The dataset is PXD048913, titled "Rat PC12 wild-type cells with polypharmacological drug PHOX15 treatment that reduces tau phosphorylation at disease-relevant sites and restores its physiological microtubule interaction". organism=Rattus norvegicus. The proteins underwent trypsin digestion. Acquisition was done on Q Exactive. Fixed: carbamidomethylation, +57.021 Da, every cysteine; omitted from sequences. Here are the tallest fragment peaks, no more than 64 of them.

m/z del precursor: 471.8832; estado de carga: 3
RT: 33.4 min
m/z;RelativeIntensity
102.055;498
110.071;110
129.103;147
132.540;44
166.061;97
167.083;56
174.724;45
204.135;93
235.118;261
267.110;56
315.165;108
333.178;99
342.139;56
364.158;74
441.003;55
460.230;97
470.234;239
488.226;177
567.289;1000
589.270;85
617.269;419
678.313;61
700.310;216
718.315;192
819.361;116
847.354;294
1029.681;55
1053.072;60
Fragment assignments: 204.135 -> y2 +GK, 333.178 -> y3 +E, 470.234 -> y4 +H, 567.289 -> y5 +P, 488.226 -> b4, 617.269 -> b5 +E, 718.315 -> b6 +T, 847.354 -> b7 +E, 129.103 -> y1-H2O, 315.165 -> y3-H2O, 678.313 -> y6-H2O, 700.310 -> b6-H2O, 460.230 -> a4, 589.270 -> a5, 819.361 -> a7, 235.118 -> internal PH, 267.110 -> internal HE, 364.158 -> internal EPH, 102.055 -> imm. E, 110.071 -> imm. H
Peptide matches: {"MREAETEPHEGK": "good"}
Mods: none; Molecular formula: C57H92N18O22S; Monoisotopic mass: 1412.6354 Da; Error: -5.4 ppm; Matched intensity: 90%; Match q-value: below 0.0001; Protein: Protein BUD31 homolog (Bud31, O70454); Observed mass: 1412.628 Da; Stretches of unproven order: M1-A4, G11-K12